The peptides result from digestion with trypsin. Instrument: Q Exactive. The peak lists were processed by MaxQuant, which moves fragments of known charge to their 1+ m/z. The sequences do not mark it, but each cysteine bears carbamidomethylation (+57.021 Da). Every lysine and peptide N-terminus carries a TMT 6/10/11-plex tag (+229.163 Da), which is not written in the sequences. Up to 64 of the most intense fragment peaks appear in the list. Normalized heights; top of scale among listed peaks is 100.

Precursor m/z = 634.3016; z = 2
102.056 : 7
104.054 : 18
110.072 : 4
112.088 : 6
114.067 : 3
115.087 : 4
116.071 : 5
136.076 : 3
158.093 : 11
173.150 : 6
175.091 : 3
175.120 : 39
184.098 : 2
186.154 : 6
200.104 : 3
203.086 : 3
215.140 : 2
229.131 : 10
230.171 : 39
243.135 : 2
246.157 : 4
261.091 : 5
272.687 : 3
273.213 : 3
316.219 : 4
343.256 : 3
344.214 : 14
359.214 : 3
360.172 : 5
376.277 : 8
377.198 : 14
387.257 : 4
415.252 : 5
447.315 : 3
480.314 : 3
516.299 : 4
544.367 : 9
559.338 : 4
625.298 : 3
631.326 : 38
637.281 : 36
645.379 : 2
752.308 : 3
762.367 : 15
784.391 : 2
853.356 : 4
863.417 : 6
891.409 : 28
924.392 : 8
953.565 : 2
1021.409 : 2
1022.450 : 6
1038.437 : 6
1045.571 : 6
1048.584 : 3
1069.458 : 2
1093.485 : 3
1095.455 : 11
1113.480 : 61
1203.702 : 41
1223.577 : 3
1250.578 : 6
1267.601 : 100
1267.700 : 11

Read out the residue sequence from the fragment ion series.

At charge 2+, a precursor m/z of 634.3016 gives a neutral mass of 1266.589 Da.

y ladder as read from the C-terminus, with water plus a proton (19.018) as the base:
y1 175.120: +156.102 = R
y2 246.157: +71.037 = A
y3 377.198: +131.041 = M
y5 637.281: +260.083 = a mass that would fit E + M
y6 752.308: +115.027 = D
y7 853.356: +101.048 = T
y8 924.392: +71.036 = A
Subtract the last y ion from the whole peptide (MH+): 343.20 = N with the terminal +229.16

From a start of one proton (1.007), the b ions read from the N-terminal end:
b1 344.214: +343.207 = N with the terminal +229.16
b2 415.252: +71.038 = A
b3 516.299: +101.047 = T
b4 631.326: +115.027 = D
b5 762.367: +131.041 = M
b6 891.409: +129.042 = E
b7 1022.450: +131.041 = M
b8 1093.485: +71.035 = A
Whole peptide (MH+, less water) minus the last b ion: 156.10 = R

The matching peptide is NATDMEMAR; 1266.590 Da is its calculated mass.

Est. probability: 0.99
Matched peaks: 175.120 = y(1) +R, 246.157 = y(2) +A, 377.198 = y(3) +M, 637.281 = y(5) +ME, 752.308 = y(6) +D, 853.356 = y(7) +T, 924.392 = y(8) +A, 344.214 = b(1) +N, 415.252 = b(2) +A, 516.299 = b(3) +T, 631.326 = b(4) +D, 762.367 = b(5) +M, 891.409 = b(6) +E, 1022.450 = b(7) +M, 1093.485 = b(8) +A, 158.093 = y(1)-NH3, 229.131 = y(2)-NH3, 360.172 = y(3)-NH3, 316.219 = a(1), 387.257 = a(2), 863.417 = a(6), 625.298 = precursor-H2O++, 1267.601 = precursor, 175.091 = MA-CO internal, 203.086 = MA internal, 261.091 = ME internal, 102.056 = imm. E, 104.054 = imm. M, 112.088 = imm. R-NH3, 230.171 = cleaved tag